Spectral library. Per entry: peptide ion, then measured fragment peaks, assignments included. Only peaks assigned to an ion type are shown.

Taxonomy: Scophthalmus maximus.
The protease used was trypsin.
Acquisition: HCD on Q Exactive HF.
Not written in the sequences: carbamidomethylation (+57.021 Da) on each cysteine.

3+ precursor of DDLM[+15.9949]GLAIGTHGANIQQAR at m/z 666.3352
110.071 | 25 = imm H;
175.118 | 36 = y1;
203.067 | 11 = a2;
231.061 | 15 = b2;
242.149 | 8 = internal IQ;
316.153 | 11 = a3;
318.147 | 8 = internal LM[+15.9949]G;
344.144 | 19 = b3;
491.186 | 10 = b4;
497.762 | 25 = y9²⁺;
548.286 | 15 = y10²⁺;
576.798 | 30 = y11²⁺;
589.649 | 9 = y17³⁺;
589.986 | 15 = y17³⁺ isotope;
633.336 | 26 = y12²⁺;
644.997 | 24 = precursor-CH4SO³⁺;
660.327 | 24 = precursor-H2O³⁺;
668.858 | 53 = y13²⁺;
725.391 | 14 = y14²⁺;
729.401 | 13 = y6;
753.911 | 100 = y15²⁺;
827.427 | 49 = y16²⁺;
857.467 | 36 = y8;
883.954 | 10 = y17²⁺;
994.512 | 21 = y9;
1152.573 | 25 = y11
Probability: 99%

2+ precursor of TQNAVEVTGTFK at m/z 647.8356
120.081 | 17 = imm F;
129.102 | 45 = y1-H2O;
130.086 | 20 = y1-NH3;
147.113 | 47 = y1;
230.113 | 97 = b2;
294.177 | 13 = y2;
344.157 | 19 = b3;
415.193 | 23 = b4;
553.296 | 28 = y5;
638.831 | 15 = precursor-H2O²⁺;
763.400 | 34 = y7-H2O;
781.406 | 72 = y7;
880.480 | 41 = y8;
951.519 | 38 = y9;
1048.536 | 19 = y10-NH3;
1065.554 | 100 = y10
Probability: 99%